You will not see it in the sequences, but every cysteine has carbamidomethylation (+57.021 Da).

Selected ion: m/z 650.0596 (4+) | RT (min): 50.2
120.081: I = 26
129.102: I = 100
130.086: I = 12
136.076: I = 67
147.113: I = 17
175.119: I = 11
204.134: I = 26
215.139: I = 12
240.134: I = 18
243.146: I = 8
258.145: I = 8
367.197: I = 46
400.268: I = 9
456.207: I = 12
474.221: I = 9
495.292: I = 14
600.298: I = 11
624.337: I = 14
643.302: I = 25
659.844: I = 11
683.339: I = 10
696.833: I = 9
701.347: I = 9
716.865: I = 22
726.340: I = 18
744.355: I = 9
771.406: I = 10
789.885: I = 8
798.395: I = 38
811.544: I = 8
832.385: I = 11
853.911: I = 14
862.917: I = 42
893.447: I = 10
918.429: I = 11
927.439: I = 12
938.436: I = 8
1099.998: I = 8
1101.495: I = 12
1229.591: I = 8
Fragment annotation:
m/z 129.10: y1-H2O
m/z 136.08: imm. Y
m/z 367.20: y3
m/z 862.92: y13++
m/z 798.40: y12++
m/z 204.13: y2
m/z 120.08: imm. F
m/z 643.30: b6
m/z 716.87: y11++
m/z 240.13: KE-H2O internal
m/z 726.34: b7-H2O
m/z 147.11: y1
m/z 624.34: y5
m/z 853.91: y13-H2O++
m/z 495.29: y4
m/z 927.44: y14++
m/z 130.09: y1-NH3
m/z 659.84: y10++
m/z 918.43: y14-H2O++
m/z 832.39: b14++
m/z 771.41: y6
m/z 744.36: b7
m/z 474.22: KEDT internal
m/z 1100.00: y17++
m/z 243.15: a3
m/z 258.15: KE internal
m/z 789.89: y12-NH3++
Sequences that fit:
1) (carb)-GGIKEDTEEYNLRDYFEKYGK (0.99)
Monoisotopic mass: 2596.2082 Da | Precursor mass error: +0.4 ppm | Bonds covered: 14 of 20 | Source protein: Heterogeneous nuclear ribonucleoprotein A3 (HNRNPA3, P51991) | Precursor neutral mass: 2596.209 Da | Residues whose order the peaks leave open: G1-K4, E5-D6, L12-D14

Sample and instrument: Species of origin: Homo sapiens. Recorded for this sample: clinical group: histologically normal; time: adult; material: natural killer cells; extract: basic reversed-phase peptide fractionation; method: basic reversed-phase fractionation, LTQ Orbitrap Elite; fraction: 11. Tandem mass spectra were obtained by HCD.